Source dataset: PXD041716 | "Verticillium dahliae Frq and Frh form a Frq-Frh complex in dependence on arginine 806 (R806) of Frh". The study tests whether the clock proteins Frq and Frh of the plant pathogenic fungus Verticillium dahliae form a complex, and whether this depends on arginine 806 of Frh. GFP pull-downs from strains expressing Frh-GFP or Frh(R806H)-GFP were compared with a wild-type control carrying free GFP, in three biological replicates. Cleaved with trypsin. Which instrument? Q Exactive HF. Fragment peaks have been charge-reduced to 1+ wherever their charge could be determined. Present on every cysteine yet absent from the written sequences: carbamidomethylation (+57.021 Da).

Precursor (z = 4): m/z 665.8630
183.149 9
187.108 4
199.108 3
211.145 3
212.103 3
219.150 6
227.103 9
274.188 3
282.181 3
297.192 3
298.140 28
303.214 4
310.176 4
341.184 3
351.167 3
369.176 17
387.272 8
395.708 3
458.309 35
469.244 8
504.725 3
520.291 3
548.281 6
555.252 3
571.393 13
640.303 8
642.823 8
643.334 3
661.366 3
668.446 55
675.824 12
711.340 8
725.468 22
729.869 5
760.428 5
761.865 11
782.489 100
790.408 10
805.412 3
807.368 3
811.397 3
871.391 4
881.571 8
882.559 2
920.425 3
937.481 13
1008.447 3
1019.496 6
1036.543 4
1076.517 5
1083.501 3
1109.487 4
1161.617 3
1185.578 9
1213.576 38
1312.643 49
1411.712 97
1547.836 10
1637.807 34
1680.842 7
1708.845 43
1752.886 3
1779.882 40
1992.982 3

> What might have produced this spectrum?
1. YSGASHGFIVGHVVPEAAVGGPIALVR, 0.99

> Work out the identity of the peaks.
PI-CO internal 183.15 | PE-CO internal 199.11 | PI internal 211.15 | GGP internal 212.10 | PE internal 227.10 | y2 274.19 | PIA internal 282.18 | PEA internal 298.14 | PEAA internal 369.18 | y3 387.27 | y4 458.31 | y5 571.39 | precursor-H2O++++ 661.37 | y6 668.45 | y7 725.47 | y8 782.49 | b9 920.43 | b10 1019.50 | b11 1076.52 | a12 1185.58 | b12 1213.58 | b13 1312.64 | b14 1411.71 | b16 1637.81 | a17 1680.84 | b17 1708.85 | b18 1779.88 | b21 1992.98

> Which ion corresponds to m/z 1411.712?
Ion: b14. m/z: 1411.712. Corresponds to the first 14 residues (YSGASHGFIVGHVV), charge 1+.